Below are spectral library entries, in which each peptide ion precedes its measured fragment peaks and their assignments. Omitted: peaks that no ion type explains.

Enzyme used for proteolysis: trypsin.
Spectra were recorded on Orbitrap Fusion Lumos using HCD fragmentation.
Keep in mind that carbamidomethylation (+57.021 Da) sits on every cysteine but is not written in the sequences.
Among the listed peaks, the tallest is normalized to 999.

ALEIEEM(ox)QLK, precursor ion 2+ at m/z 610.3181
129.103 296 y1-H2O
130.087 106 y1-NH3
147.113 224 y1
157.134 999 a2
185.129 602 b2
314.172 306 b3
535.295 130 y4
664.334 222 y5
729.383 215 y6-CH4SO
775.367 86 y6-H2O
793.379 566 y6
842.462 239 y7-CH4SO
906.462 398 y7
971.506 253 y8-CH4SO
1035.507 397 y8
Reliability: confident, 99%